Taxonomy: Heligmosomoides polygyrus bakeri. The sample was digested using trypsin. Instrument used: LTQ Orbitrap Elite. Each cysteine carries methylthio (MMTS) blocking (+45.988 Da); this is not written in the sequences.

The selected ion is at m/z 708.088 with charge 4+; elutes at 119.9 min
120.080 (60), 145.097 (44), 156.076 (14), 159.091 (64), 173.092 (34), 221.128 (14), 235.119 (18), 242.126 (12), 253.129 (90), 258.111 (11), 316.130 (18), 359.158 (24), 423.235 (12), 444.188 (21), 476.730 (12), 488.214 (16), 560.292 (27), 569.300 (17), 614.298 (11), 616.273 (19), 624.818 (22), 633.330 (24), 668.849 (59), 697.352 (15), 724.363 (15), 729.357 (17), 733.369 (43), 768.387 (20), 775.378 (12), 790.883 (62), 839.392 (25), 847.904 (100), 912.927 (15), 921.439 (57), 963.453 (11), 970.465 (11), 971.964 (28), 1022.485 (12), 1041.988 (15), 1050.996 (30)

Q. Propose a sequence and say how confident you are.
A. TAWEQLGTTFNDEAQQQLAHHGLPH
Estimated confidence: confident
Other possibilities: none close

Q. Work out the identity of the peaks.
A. 120.080 = imm. F; 145.097 = a2; 156.076 = y1; 159.091 = imm. W; 173.092 = b2; 235.119 = y2-18; 253.129 = y2; 258.111 = EQ internal; 316.130 = WE internal; 423.235 = y4; 444.188 = WEQ internal; 488.214 = b4; 560.292 = y5; 569.300 = y10^2; 616.273 = b5; 624.818 = y11-17^2; 633.330 = y11^2; 668.849 = y12^2; 697.352 = y6; 724.363 = y13-18^2; 729.357 = b6; 733.369 = y13^2; 768.387 = y7; 790.883 = y14^2; 839.392 = y15-17^2; 847.904 = y15^2; 912.927 = y16-17^2; 921.439 = y16^2; 963.453 = y17-17^2; 970.465 = b9-18; 971.964 = y17^2; 1022.485 = y18^2; 1041.988 = y19-18^2; 1050.996 = y19^2

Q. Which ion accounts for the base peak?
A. m/z 847.904 represents y15^2, namely the last 15 residues (NDEAQQQLAHHGLPH), charge 2+.